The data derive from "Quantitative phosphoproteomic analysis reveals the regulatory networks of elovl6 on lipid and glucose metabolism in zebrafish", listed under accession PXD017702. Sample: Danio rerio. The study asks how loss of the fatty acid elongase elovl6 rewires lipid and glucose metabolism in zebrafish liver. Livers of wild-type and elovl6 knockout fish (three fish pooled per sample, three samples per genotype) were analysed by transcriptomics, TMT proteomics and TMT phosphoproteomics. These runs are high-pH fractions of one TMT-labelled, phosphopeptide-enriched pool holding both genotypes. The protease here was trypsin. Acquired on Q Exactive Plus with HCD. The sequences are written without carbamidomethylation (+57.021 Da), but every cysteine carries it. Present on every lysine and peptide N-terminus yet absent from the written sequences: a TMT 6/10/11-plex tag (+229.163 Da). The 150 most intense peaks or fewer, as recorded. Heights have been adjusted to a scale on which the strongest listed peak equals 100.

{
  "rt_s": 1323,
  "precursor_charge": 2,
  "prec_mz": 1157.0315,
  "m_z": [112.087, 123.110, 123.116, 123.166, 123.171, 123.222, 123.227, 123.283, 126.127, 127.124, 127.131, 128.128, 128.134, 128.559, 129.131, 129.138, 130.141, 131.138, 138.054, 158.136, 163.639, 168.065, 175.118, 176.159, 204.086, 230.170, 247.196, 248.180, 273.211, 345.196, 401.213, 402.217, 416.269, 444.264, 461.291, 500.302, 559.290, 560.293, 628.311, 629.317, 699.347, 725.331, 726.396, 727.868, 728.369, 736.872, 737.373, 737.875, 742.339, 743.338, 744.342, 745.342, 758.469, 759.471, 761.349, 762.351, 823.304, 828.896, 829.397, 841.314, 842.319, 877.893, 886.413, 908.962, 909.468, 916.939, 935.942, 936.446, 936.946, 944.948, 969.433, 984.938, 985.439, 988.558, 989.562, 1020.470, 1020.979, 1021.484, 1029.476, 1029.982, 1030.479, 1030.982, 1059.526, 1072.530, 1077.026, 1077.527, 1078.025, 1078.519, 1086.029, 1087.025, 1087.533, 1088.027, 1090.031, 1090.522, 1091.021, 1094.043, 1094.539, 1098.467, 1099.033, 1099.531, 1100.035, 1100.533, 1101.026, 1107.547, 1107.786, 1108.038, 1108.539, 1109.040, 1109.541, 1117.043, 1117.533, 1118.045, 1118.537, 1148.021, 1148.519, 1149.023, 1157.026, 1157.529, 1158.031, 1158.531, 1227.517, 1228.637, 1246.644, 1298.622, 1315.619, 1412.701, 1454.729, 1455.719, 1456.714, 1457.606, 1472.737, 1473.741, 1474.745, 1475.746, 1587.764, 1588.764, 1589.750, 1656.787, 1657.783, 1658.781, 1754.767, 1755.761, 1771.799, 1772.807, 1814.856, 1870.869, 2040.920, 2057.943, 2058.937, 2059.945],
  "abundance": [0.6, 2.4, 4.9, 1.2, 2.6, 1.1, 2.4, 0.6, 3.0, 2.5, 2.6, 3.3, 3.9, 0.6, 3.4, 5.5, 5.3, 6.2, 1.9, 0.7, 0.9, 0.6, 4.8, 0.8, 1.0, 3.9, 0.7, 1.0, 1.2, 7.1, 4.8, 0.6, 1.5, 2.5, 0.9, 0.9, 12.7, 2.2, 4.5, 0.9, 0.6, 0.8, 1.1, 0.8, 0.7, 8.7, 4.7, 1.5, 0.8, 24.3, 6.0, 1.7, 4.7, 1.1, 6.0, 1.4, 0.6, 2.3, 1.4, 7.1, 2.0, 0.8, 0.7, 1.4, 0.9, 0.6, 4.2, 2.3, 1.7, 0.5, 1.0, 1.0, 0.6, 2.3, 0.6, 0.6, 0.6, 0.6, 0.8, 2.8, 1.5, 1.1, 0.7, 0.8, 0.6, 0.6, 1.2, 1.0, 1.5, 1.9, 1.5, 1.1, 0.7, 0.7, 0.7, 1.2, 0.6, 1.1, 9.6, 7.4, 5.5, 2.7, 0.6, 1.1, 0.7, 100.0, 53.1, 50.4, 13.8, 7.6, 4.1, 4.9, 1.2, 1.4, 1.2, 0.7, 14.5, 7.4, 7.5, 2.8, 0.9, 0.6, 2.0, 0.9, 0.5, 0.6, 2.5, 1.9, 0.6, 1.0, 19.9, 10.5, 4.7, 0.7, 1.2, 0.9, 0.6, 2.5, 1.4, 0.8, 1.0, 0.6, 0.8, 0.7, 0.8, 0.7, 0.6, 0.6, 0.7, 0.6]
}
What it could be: {"DVDS[Phospho]DPEEETEKPER": "high, 99%"}
Elemental formula: C87[13C]8H152N21[15N]2O41P
Theoretical neutral mass: 2312.0463 Da
Precursor mass error: +0.9 ppm
Cleavages seen: 10 of 14
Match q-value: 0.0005
Order not shown by the fragments: P6-E7, T10-E11, P13-E14
Interpreted peaks: imm(R-NH3) (112.087); tag reporter (126.127); tag reporter (127.124); tag reporter (127.131); tag reporter (128.128); tag reporter (128.134); tag reporter (129.131); tag reporter (129.138); tag reporter (130.141); tag reporter (131.138); y1 (175.118); intact tag (230.170); b1 (345.196); y3 (401.213); y3 isotope (402.217); a2 (416.269); b2 (444.264); b3 (559.290); b3 isotope (560.293); b4-H3PO4 (628.311); b4-H3PO4 isotope (629.317); y10-H2O++ (727.868); y10-H2O++ isotope (728.369); y10++ (736.872); y10++ isotope (737.373); y10++ 2nd isotope (737.875); b5-H3PO4 (743.338); b5-H3PO4 isotope (744.342); b5-H3PO4 2nd isotope (745.342); y4 (758.469); y4 isotope (759.471); b5-H2O (823.304); y12-H3PO4++ (828.896); y12-H3PO4++ isotope (829.397); b5 (841.314); b5 isotope (842.319); y12++ (877.893); y13-H3PO4++ (886.413); y14-H3PO4++ (935.942); y14-H3PO4++ isotope (936.446); y14-H3PO4++ 2nd isotope (936.946); b7-H3PO4 (969.433); y14++ (984.938); y14++ isotope (985.439); y6 (988.558); y6 isotope (989.562); b8-H3PO4 (1098.467); precursor-H3PO4++ (1108.038); precursor-H3PO4++ isotope (1108.539); precursor-H3PO4++ 2nd isotope (1109.040); precursor-H3PO4++ 3rd isotope (1109.541); precursor-H2O++ (1148.021); precursor-H2O++ isotope (1148.519); precursor-H2O++ 2nd isotope (1149.023); precursor++ (1157.026); precursor++ isotope (1157.529); precursor++ 2nd isotope (1158.031); precursor++ 3rd isotope (1158.531); b9-H3PO4 (1227.517); y8-H2O (1228.637); y8 (1246.644); y10-H2O (1454.729); b11-H3PO4 (1457.606); y10 (1472.737); y10 isotope (1473.741); y10 2nd isotope (1474.745); y10 3rd isotope (1475.746); y11 (1587.764); y11 isotope (1588.764); y12-H3PO4 (1656.787); y12-H3PO4 isotope (1657.783); y12-H3PO4 2nd isotope (1658.781); y12 (1754.767); y12 isotope (1755.761); y13-H3PO4 (1771.799); y13-H3PO4 isotope (1772.807); b12-H3PO4 (1814.856); y14-H3PO4 (1870.869)